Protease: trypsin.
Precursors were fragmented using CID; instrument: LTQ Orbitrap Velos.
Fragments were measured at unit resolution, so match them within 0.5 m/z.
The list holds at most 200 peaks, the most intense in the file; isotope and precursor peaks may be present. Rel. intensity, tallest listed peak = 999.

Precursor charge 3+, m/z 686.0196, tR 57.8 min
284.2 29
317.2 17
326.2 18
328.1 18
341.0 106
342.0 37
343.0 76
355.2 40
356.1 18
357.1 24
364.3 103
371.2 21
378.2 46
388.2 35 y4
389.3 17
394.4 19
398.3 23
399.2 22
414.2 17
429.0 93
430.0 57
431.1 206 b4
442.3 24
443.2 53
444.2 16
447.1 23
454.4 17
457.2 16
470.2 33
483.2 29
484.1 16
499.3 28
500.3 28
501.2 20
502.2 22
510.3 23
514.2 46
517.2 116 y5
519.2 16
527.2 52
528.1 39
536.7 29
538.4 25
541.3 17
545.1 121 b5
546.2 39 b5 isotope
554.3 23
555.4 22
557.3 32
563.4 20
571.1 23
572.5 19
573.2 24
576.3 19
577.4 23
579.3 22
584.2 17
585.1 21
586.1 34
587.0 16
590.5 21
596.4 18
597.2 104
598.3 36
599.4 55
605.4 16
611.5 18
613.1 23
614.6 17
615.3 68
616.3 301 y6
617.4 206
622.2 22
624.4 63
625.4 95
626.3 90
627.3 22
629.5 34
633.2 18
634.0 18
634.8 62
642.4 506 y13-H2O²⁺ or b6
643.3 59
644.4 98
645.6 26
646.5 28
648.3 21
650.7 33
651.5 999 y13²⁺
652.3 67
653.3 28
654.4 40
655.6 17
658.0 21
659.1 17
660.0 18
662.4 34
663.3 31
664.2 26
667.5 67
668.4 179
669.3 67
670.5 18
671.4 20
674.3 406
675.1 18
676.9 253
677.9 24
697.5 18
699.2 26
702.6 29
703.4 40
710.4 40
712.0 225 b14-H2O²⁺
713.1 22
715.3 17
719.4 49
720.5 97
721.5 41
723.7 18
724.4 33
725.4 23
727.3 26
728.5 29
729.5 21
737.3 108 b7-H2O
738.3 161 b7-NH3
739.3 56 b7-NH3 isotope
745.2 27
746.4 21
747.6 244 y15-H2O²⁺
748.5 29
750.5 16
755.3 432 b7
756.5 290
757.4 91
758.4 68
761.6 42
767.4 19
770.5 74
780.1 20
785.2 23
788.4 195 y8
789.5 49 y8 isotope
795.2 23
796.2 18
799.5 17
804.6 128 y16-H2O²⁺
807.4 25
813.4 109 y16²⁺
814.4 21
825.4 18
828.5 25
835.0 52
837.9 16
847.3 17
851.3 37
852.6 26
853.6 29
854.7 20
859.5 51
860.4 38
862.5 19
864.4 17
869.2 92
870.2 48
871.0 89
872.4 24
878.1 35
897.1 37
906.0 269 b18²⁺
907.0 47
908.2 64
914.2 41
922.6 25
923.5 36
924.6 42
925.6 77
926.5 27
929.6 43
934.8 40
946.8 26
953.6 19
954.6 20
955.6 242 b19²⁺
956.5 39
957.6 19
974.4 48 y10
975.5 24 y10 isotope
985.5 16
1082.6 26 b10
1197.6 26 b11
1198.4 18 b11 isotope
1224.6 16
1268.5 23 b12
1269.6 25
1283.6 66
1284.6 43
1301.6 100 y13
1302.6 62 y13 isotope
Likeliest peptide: TSIENPIPTEDATAVEAAVK
P(correct): 0.99
Mods: none; Error: -0.1 ppm; Cleavages seen: 11 of 19; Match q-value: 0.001; Stretches of unproven order: T1-E4, P6-I7, P8-E10, T13-A14